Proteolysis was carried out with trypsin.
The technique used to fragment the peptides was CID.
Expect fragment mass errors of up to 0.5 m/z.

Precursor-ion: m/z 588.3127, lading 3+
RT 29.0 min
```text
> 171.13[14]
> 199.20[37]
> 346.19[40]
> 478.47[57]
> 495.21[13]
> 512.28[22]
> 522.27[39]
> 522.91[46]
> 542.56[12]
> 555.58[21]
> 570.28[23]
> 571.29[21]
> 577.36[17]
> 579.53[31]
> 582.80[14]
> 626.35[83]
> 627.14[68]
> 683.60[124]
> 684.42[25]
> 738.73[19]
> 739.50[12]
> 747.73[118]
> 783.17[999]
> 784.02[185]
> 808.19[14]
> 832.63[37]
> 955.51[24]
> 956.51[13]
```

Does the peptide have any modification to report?
None to report.

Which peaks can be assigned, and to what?
y8 at 955.51; y8^2 at 478.47; y11^2 at 626.35; y12^2 at 683.60; y13^2 at 747.73; y14^2 at 783.17; y14^3 at 522.27; y15^2 at 832.63; y15^3 at 555.58; b2 at 199.20; b5 at 512.28; y8 iso1 at 956.51

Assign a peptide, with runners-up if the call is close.
  VVAQNPAQPEFHQAVK: 0.99

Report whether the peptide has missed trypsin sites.
No, none.

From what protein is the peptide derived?
Glutamate dehydrogenase (SAMN02745229_00606, A0A1M5TS11, Butyrivibrio fibrisolvens), residues 11 to 26.

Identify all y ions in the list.
y8, y11, y12, y13, y14 and y15.

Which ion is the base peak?
Identity of m/z 783.17: y14^2 - the last 14 residues (AQNPAQPEFHQAVK), charge 2+.